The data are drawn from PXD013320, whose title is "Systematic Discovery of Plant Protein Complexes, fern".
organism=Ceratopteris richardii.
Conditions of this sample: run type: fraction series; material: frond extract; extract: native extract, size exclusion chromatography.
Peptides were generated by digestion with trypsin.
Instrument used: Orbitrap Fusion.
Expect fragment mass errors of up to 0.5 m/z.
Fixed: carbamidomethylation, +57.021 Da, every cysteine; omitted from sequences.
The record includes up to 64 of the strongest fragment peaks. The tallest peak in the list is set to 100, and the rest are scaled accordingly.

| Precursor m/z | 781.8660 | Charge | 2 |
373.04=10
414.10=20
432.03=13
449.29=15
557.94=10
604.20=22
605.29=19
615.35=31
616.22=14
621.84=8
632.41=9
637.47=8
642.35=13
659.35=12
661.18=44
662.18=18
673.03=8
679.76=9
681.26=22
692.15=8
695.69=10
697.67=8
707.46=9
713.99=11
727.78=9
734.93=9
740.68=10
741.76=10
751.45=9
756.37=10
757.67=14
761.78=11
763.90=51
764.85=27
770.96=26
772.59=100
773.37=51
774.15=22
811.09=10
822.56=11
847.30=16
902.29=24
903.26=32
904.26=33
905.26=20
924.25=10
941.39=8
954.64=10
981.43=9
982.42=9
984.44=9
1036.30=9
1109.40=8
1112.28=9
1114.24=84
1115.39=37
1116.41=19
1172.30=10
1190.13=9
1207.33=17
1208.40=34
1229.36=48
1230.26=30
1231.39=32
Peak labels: 373.04 y3 | 604.20 y6 | 615.35 y12++ | 661.18 y7 | 662.18 y7 iso1 | 772.59 p-H2O++ | 847.30 y8 | 902.29 b7 | 904.26 y9 | 905.26 y9 iso1 | 941.39 b8-H2O | 1114.24 y11 | 1115.39 y11 iso1 | 1172.30 b11-H2O | 1229.36 y12 | 1230.26 y12 iso1
Suggested sequence: WFDPLGWGSGSPEK
Conf.: almost certain
Theoretical neutral mass: 1561.7201 Da
Error: -1.7 ppm
Backbone bonds with an ion: 7 of 13
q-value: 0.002
Precursor neutral mass: 1561.717 Da
Order taken from the database: W1-F2, P4-L5, S9-S11, P12-K14